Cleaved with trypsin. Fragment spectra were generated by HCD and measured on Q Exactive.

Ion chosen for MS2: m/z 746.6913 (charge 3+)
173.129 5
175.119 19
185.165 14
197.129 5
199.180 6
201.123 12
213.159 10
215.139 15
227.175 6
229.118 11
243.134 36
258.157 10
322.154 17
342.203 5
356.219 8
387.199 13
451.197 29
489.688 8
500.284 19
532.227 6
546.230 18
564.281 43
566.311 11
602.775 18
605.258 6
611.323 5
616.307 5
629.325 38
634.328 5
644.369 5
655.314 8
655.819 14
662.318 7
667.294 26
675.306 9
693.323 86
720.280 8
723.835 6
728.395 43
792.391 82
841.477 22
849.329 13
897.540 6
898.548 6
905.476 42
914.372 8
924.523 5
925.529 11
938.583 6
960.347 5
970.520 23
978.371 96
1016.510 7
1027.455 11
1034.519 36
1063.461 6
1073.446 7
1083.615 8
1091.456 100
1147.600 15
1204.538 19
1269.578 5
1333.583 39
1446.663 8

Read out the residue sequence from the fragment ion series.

The precursor appears at m/z 746.6913 with charge 3+; its neutral mass is 2237.052 Da.

We read the y series from the C-terminus, starting from water plus a proton (19.018):
y1 175.119: +156.101 = R
y2 322.154: +147.035 = M(+15.99)
y3 451.197: +129.043 = E
y4 564.281: +113.084 = L/I
y5 693.323: +129.042 = E
y6 792.391: +99.068 = V
y7 905.476: +113.085 = L/I
y8 1034.519: +129.043 = E
y9 1147.600: +113.081 = L/I
From the last y ion to the intact peptide (MH+): 1090.46 = a stretch of undetermined residues

Reading the b ions from the N-terminus, with a proton (1.007) as the start:
b? 605.258: +604.251 = a stretch of undetermined residues
b? 720.280: +115.022 = D
b? 849.329: +129.049 = E
b? 978.371: +129.042 = E
b? 1091.456: +113.085 = L/I
b? 1204.538: +113.082 = L/I
b? 1333.583: +129.045 = E
b? 1446.663: +113.080 = L/I

These steps get as far as <gap 604.251>DEELLELVELEM[+15.9949]R, leaving the gaps open. L = Leu or Ile.

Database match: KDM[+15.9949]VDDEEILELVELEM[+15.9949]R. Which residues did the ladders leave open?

KDM[+15.9949]VD accounts for the 604.251 gap (calc. 604.253).
Total: 2237.044 Da calculated, 2237.052 Da from the precursor.

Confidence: secure
Fragment assignments: 175.119 [y1]; 185.165 [int. LV-CO]; 199.180 [int. IL-CO]; 201.123 [int. VE-CO]; 213.159 [int. LV]; 215.139 [int. EI-CO]; 227.175 [int. IL]; 229.118 [int. VE]; 243.134 [int. EI]; 258.157 [y2-CH4SO]; 322.154 [y2]; 342.203 [int. ELV]; 356.219 [int. EIL]; 387.199 [y3-CH4SO]; 451.197 [y3]; 489.688 [b8++]; 500.284 [y4-CH4SO]; 546.230 [b9++]; 564.281 [y4]; 602.775 [b10++]; 605.258 [b5]; 629.325 [y5-CH4SO]; 667.294 [b11++]; 675.306 [y5-H2O]; 693.323 [y5]; 720.280 [b6]; 723.835 [b12++]; 728.395 [y6-CH4SO]; 792.391 [y6]; 841.477 [y7-CH4SO]; 849.329 [b7]; 905.476 [y7]; 914.372 [b8-CH4SO]; 970.520 [y8-CH4SO]; 978.371 [b8]; 1016.510 [y8-H2O]; 1027.455 [b9-CH4SO]; 1034.519 [y8]; 1063.461 [a9]; 1073.446 [b9-H2O]; 1091.456 [b9]; 1147.600 [y9]; 1204.538 [b10]; 1269.578 [b11-CH4SO]; 1333.583 [b11]; 1446.663 [b12]